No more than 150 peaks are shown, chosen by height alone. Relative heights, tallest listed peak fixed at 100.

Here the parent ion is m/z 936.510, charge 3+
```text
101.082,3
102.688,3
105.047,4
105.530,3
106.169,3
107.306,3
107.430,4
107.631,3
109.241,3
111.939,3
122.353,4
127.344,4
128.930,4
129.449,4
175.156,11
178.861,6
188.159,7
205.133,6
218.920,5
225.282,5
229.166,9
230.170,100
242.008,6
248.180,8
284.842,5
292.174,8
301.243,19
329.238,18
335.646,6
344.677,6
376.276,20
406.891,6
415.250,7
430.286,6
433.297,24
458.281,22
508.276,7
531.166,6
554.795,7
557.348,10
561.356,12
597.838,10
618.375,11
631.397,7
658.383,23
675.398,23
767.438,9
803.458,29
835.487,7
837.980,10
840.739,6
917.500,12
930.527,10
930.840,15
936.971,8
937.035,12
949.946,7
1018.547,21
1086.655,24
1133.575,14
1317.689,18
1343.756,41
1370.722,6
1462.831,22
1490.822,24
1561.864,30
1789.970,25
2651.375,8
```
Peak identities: y_1 +K[TMT6plex] (376.276); y_2 +G (433.297); y_3 +Q (561.356); y_4 +G (618.375); y_5 +G (675.398); y_7 +GA (803.458); y_8 +N (917.500); y_9 +T (1018.547); y_10 +D (1133.575); y_12 +AI (1317.689); b_1 +[TMT6plex]-V (329.238); b_2 +E (458.281); b_3 +V (557.348); b_6 +GK[TMT6plex]D (1086.655); b_8 +QE (1343.756); b_9 +F (1490.822); b_10 +A (1561.864); b_11++ +I (837.980); b_12 +D (1789.970); a_1 (301.243); a_2 (430.286); a_9 (1462.831); parent-NH3+++ (930.840); tag ion (230.170)
Peptide call: [TMT6plex]-VEVGK[TMT6plex]DQEFAIDTNGAGGQGK[TMT6plex] [99%]
Formula: C113[13C]12H202N29[15N]3O40; Calculated mass: 2806.5070 Da; Intensity explained: 66%; Bonds covered: 16 of 20; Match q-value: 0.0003; Source protein: Filamin-B (Flnb, Q80X90); Location: 956-976; Neutral mass: 2806.508 Da; Order not shown by the fragments: G4-D6, Q7-E8, G15-A16

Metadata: The sample is from Mus musculus. Proteolysis: trypsin. The peptides were measured on Orbitrap Fusion Lumos.